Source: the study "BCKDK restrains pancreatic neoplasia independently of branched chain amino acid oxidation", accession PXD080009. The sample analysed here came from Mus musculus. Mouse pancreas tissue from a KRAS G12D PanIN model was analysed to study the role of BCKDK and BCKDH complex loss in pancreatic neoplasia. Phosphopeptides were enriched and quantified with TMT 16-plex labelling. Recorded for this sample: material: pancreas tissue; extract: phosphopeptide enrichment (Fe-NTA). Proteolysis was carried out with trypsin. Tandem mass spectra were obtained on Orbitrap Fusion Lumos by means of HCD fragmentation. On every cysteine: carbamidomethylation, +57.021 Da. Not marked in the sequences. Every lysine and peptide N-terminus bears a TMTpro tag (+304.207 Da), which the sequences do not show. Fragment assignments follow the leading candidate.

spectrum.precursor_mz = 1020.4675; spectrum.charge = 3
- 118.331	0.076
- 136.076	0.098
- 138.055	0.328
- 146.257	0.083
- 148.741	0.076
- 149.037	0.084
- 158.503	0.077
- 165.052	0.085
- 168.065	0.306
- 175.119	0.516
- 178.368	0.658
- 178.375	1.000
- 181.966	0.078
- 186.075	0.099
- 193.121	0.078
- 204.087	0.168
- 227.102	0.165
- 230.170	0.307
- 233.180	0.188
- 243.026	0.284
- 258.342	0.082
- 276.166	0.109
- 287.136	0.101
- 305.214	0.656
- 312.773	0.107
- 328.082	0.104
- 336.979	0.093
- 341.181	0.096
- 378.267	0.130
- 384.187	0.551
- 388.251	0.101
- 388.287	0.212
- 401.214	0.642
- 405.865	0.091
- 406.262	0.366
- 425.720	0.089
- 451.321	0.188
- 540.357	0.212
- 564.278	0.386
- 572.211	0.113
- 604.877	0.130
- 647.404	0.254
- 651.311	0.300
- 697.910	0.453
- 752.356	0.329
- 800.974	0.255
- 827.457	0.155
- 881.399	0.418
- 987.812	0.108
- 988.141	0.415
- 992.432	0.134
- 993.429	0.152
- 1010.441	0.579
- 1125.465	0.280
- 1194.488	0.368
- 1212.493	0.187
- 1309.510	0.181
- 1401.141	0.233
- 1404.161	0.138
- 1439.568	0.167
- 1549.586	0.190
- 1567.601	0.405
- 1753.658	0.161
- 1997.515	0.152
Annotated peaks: 136.076 = imm Y, 175.119 = y1, 227.102 = int PE, 287.136 = y2-17, 305.214 = tag ion, 378.267 = a1, 384.187 = y3-17, 401.214 = y3, 406.262 = b1, 540.357 = b4(2+), 564.278 = y4, 604.877 = b5(2+), 647.404 = b3, 651.311 = y5, 697.910 = b7(2+), 752.356 = y6, 881.399 = y7, 987.812 = p-98(3+), 992.432 = y8-18, 993.429 = y8-18+i, 1010.441 = y8, 1125.465 = y9, 1194.488 = y10-98, 1309.510 = y11-98, 1567.601 = y13-98, 1753.658 = y15-98
Proposed peptide: TLQKEADEEDS(ph)DEETSYPER, 0.99
Modifications: phosphorylation on S11; Theoretical neutral mass: 3058.3789 Da; Backbone bonds with an ion: 13 of 19; Neutral mass: 3058.381 Da; Order not fixed by the main ion series: L2-Q3, A6-D7, E8-S11, P18-E19